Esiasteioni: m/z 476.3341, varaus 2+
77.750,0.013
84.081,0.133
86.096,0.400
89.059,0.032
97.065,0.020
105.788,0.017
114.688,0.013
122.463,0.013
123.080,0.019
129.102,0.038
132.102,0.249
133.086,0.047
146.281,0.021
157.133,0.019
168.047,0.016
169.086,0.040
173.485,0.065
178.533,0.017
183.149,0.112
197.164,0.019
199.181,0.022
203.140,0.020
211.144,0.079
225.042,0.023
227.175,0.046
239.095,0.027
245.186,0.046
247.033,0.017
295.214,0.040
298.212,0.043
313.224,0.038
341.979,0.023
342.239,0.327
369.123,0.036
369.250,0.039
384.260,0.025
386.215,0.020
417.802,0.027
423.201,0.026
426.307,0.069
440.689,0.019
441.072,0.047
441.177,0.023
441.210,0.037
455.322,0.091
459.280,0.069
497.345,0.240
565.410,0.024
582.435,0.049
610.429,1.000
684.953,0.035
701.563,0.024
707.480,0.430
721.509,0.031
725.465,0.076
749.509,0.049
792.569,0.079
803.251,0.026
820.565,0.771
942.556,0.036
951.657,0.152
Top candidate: KALLALPLL, probability 0.99
Modified residues: none
Elemental formula: C47H86N10O10
Calculated mass: 950.6528 Da
Backbone bonds with an ion: 6 of 8
From protein: Microfibril-associated glycoprotein 4 (MFAP4, P55083)
Residues: 2-10
Taxon: Homo sapiens
Neutral mass: 950.654 Da
Order not shown by the fragments: K1-L3
Fragment assignments: 132.102 y1; 245.186 y2; 342.239 y3; 455.322 y4; 313.224 b3; 426.307 b4; 497.345 b5; 610.429 b6; 707.480 b7; 820.565 b8; 227.175 y2-18; 295.214 b3-18; 582.435 a6; 792.569 a8; 951.657 parent; 183.149 int LP-28; 211.144 int LP; 298.212 int ALL; 369.250 int ALLA; 84.081 Imm-K-17; 86.096 Imm-L/I

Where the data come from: In terms of species, the sample is from Homo sapiens. The sample: run type: fraction series; strain: SK-N-MC expressing HLA-A*02:01; material: cells; health: Ewing sarcoma; treatment: untreated; extract: HLA class I peptides (bb7.2 immunoprecipitation); fraction: 7. The experiment did not involve protease digestion of the sample. The spectra were recorded on Orbitrap Fusion.